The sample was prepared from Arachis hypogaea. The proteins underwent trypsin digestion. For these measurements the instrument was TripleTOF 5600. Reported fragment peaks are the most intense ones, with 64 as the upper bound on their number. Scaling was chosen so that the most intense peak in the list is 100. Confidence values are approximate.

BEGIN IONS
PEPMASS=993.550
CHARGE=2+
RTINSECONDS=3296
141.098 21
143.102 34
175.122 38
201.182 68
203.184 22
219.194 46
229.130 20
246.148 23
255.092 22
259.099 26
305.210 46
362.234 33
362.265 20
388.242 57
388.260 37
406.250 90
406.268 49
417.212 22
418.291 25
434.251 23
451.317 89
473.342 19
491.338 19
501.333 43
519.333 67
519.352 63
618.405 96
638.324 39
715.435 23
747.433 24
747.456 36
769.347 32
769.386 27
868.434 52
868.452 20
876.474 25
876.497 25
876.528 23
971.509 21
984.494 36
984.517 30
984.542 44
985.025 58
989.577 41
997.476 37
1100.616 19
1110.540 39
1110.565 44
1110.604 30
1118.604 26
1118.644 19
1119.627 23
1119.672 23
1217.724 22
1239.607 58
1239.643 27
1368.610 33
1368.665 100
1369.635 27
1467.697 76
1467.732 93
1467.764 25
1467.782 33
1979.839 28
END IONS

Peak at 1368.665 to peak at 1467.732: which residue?
The gap amounts to 99.067; the matching residue is valine (V) at residue mass 99.068.

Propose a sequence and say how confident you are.
  [iTRAQ8plex]-TIVEELEVMGFSTAR	99%

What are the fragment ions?
m/z 1368.665: y12
m/z 618.405: b3
m/z 1467.732: y13
m/z 519.352: b2
m/z 985.025: precursor-NH3++
m/z 1239.607: y11
m/z 868.434: y8
m/z 305.210: whole tag
m/z 1110.565: y10
m/z 501.333: b2-H2O
m/z 989.577: b6
m/z 638.324: y6
m/z 175.122: y1
m/z 997.476: y9
m/z 747.456: b4
m/z 984.517: precursor-H2O++
m/z 876.497: b5
m/z 417.212: y4-NH3
m/z 229.130: y2-NH3
m/z 1100.616: b7-H2O
m/z 1118.644: b7